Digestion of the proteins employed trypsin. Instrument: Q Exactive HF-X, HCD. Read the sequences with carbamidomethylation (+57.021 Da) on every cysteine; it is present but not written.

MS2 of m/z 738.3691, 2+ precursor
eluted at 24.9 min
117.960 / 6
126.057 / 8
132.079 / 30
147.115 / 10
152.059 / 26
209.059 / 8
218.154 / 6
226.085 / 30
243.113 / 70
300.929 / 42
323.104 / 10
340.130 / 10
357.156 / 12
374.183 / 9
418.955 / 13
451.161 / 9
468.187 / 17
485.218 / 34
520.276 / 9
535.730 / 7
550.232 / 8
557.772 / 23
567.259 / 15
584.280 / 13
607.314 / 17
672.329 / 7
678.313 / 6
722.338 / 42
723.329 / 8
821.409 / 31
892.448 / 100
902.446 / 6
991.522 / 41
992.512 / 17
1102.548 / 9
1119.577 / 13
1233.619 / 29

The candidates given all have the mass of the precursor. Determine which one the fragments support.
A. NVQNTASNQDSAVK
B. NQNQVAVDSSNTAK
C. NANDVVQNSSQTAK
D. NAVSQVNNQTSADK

Option B: NQNQVAVDSSNTAK. How many b and y ions does each candidate match? 1 for A, 14 for B, 2 for C and 1 for D.

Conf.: high, 99%
Peak labels: [(892.448, "y9"), (243.113, "b2"), (722.338, "y7"), (991.522, "y10"), (485.218, "b4"), (821.409, "y8"), (226.085, "b2-17"), (1233.619, "y12"), (607.314, "y6"), (468.187, "b4-17"), (567.259, "b5-17"), (1119.577, "y11"), (584.280, "b5"), (357.156, "b3"), (340.130, "b3-17"), (147.115, "y1"), (1102.548, "y11-17"), (520.276, "y5"), (672.329, "y13-18^2"), (218.154, "y2")]